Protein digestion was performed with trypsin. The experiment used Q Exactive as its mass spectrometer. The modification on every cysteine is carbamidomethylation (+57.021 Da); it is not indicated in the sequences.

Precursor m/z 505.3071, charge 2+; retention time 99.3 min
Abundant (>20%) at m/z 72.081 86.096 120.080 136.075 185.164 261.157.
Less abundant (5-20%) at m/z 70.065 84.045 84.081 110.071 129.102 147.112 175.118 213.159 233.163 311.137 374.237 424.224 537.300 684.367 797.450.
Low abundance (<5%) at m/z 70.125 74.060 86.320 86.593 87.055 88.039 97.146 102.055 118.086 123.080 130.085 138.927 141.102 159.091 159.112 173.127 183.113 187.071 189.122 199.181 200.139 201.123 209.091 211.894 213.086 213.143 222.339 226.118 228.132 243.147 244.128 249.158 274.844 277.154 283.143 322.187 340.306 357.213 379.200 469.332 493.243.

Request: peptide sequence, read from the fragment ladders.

The neutral mass of the precursor (m/z 505.3071, 2+) is 1008.600 Da.

Take water plus a proton (19.018) as the start and read the y series from the C-terminus:
y1 147.112: +128.094 = K
y2 261.157: +114.045 = N
y3 374.237: +113.080 = L/I
y4 537.300: +163.063 = Y
y5 684.367: +147.067 = F
y6 797.450: +113.083 = L/I
From the last y ion up to MH+: 212.16 = possibly L/I + V (order not shown)

So far the sequence reads {212.16}LFYLNK, with masses in place of the unread parts. L stands for leucine or isoleucine, which have the same mass.

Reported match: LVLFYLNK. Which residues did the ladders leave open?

Gap 212.16 -> LV (212.152)
The peptide's calculated mass is 1008.601 Da.

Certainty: near certain, 99%
What each peak is: V immonium at 72.081, K-NH3 immonium at 84.081, L/I immonium at 86.096, N immonium at 87.055, F immonium at 120.080, y1-H2O at 129.102, y1-NH3 at 130.085, Y immonium at 136.075, y1 at 147.112, a2 at 185.164, int LN-CO at 200.139, b2 at 213.159, int LN at 228.132, y2-NH3 at 244.128, int YL-CO at 249.158, y2 at 261.157, int YL at 277.154, int FY-CO at 283.143, int FY at 311.137, y3-NH3 at 357.213, y3 at 374.237, int LFY at 424.224, y4 at 537.300, y5 at 684.367, y6 at 797.450